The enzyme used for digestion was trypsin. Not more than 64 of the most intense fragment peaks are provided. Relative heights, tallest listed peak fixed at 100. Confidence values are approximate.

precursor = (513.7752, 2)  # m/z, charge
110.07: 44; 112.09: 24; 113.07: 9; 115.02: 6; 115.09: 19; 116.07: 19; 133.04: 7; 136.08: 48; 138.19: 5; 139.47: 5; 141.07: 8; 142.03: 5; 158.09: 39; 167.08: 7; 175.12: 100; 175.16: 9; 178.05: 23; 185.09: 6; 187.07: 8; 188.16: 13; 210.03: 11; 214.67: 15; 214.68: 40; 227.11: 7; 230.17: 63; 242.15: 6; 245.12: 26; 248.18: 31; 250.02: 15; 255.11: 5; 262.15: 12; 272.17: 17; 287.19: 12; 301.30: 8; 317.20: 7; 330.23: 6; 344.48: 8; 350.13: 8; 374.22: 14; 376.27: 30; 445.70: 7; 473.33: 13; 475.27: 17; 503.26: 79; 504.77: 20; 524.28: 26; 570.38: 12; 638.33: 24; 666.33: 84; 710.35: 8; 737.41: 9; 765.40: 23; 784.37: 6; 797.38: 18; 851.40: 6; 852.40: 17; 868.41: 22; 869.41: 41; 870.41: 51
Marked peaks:
y1: 175.12
y2: 262.15
y4: 524.28
y6: 710.35
b1: 317.20
b2: 374.22
b3: 503.26
b4: 666.33
b5: 765.40
y1-17: 158.09
y2-17: 245.12
a3: 475.27
a4: 638.33
a5: 737.41
p-18^2: 504.77
internal-GE: 187.07
internal-GEY: 350.13
R-17 immonium: 112.09
Y immonium: 136.08
whole tag: 230.17
Suggested sequence: (tmt)-SGEYVSR (98%)
Formula: C41[13C]4H72N11[15N]O15
Mass error: +1.3 ppm
Share of listed intensity explained: 52%
Bond coverage: 6 of 6
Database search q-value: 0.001
Measured neutral mass: 1025.536 Da
Order not fixed by the main ion series: none